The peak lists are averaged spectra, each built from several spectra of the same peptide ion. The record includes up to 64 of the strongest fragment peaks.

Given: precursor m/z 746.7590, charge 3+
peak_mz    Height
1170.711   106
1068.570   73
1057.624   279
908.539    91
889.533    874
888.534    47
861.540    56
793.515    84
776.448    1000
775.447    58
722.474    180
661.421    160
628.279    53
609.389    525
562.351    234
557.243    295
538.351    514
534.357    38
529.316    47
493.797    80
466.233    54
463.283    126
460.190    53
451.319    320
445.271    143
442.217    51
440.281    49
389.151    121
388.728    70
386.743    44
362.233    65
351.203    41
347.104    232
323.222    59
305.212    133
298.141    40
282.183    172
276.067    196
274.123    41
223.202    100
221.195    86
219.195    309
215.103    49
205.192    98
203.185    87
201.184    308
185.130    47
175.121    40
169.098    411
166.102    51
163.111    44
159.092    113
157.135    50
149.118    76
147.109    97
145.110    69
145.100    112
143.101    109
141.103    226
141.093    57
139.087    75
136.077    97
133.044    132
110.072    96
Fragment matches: y1 451.32, y2 538.35, y3 609.39, y4 722.47, y5 793.52, y6 908.54, y7 1068.57, b1 362.23, b2 463.28, b3 562.35, b4 661.42, b5 776.45, b6 889.53, b8 1057.62, b9 1170.71, b2-H2O 445.27, a3 534.36, a6 861.54, internal PA-CO 141.10, internal AL-CO 157.14, internal PA 169.10, internal AL 185.13, internal VD 215.10, internal LC(cam) 274.12, internal C(cam)D 276.07, internal IPA 282.18, internal C(cam)DA 347.10, internal LC(cam)D 389.15, internal PALC(cam) 442.22, internal ALC(cam)D 460.19, internal PALC(cam)D 557.24, internal PALC(cam)DA 628.28, imm C(cam) 133.04, tag ion 305.21
Plausible peptides:
1. (itraq8)-GTVVDIPALC(cam)DALASK(itraq8): 0.99
Modifications: an iTRAQ 8-plex tag on the N-terminus, carbamidomethylation on C10 and an iTRAQ 8-plex tag on K16 | Calculated monoisotopic mass: 2237.2551 Da | Matched intensity: 73% | Species: Escherichia coli

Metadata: The sample was prepared from Escherichia coli. Dissociation method: HCD.